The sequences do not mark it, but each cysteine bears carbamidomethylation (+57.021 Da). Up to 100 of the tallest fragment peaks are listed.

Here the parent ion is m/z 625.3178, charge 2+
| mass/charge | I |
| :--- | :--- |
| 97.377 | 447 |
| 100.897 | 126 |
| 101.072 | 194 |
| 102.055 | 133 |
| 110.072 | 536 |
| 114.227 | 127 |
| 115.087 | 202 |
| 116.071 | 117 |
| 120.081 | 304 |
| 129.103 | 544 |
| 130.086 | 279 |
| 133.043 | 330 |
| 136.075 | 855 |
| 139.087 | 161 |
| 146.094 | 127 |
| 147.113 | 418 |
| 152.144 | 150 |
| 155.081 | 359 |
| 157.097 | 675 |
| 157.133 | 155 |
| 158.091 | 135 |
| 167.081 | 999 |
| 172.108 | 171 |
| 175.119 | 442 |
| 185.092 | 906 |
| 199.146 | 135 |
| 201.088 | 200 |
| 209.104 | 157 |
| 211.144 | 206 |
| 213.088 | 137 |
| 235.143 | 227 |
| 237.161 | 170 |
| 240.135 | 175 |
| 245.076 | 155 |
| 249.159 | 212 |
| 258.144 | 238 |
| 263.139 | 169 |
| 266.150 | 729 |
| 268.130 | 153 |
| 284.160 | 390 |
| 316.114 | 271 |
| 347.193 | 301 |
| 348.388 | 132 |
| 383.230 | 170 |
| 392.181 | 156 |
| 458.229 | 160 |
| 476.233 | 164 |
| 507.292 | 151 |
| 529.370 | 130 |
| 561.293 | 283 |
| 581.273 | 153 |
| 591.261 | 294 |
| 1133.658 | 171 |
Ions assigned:
ion	m/z
y1+	147.113
y3+	347.193
y4+	476.233
y5+	591.261
b2+	185.092
b3+	284.160
b4+	383.230
y1-H2O+	129.103
y1-NH3+	130.086
y2-H2O+	258.144
y4-H2O+	458.229
b2-H2O+	167.081
b3-H2O+	266.150
a2+	157.097
internal EA	201.088
internal VY-CO	235.143
internal DE	245.076
internal VY	263.139
internal DEA	316.114
internal YID	392.181
immonium E	102.055
immonium Y	136.075
Proposed peptide: PSVVYIDEAEK (prob. 99%)
Modified residues: none; Cleavages seen: 7 of 10; Protein: ATPase AAA-type core domain-containing protein (CHLRE_07g325762v5, A0A2K3DJI6); Protein positions: 631-641; Observed mass: 1248.621 Da; Termini: one end was not made by the enzyme; Order not fixed by the main ion series: P1-S2, Y5-I6, A9-E10

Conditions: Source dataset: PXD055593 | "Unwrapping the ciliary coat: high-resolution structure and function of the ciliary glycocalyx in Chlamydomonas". Sample species: Chlamydomonas reinhardtii. Proteolysis was carried out with trypsin. Note that the data were acquired on Q Exactive HF with HCD fragmentation.